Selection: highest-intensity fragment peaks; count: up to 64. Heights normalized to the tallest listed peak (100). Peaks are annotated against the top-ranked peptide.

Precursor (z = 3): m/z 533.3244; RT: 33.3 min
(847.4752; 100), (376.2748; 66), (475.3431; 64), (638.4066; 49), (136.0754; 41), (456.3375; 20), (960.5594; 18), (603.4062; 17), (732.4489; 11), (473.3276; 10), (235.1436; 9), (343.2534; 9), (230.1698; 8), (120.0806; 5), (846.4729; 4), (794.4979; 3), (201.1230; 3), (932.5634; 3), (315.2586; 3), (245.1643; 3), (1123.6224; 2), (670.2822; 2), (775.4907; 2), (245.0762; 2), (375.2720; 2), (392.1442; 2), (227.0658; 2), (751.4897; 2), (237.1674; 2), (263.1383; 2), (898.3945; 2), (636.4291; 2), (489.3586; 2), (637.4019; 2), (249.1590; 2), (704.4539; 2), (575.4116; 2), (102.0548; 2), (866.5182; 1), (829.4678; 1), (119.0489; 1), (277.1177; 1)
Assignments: 376.2748 y1+ +K(+229.16); 475.3431 y2+ +V; 638.4066 y3+ +Y; 751.4897 y4+ +I; 866.5182 y5+ +D; 343.2534 b1+ +(+229.16)-I; 456.3375 b2+ +L; 603.4062 b3+ +F; 732.4489 b4+ +E; 847.4752 b5+ +D; 960.5594 b6+ +I; 1123.6224 b7+ +Y; 829.4678 b5-H2O+; 315.2586 a1+; 575.4116 a3+; 704.4539 a4+; 932.5634 a6+; 227.0658 int ED-H2O; 235.1436 int YV-CO; 245.0762 int ED; 263.1383 int YV; 277.1177 int FE; 392.1442 int FED; 102.0548 imm. E; 120.0806 imm. F; 136.0754 imm. Y; 230.1698 tag ion
First choice: (+229.16)-ILFEDIYVK(+229.16)
Assignment confidence: 0.99
Theoretical neutral mass: 1596.9533 Da
Bonds covered: 8 of 8
Source protein: Pyruvate dehydrogenase E1 component subunit alpha, mitochondrial (CTHT_0069820, G0SHF3)
Species: Chaetomium thermophilum
Stretches of unproven order: none

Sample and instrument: The biological material was derived from Thermochaetoides thermophila. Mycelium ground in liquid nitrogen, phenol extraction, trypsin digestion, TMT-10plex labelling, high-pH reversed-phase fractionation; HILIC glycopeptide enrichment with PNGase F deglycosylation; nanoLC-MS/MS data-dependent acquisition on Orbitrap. Recorded for this sample: strain: CGMCC 3.17990; material: mycelium; medium: CCM medium; time: 3 days growth; temperature: 30, 50 and 55 °C mixed in one TMT set; fraction: 9. Proteolytic enzyme: trypsin. Precursors were fragmented using HCD; instrument: Q Exactive Plus.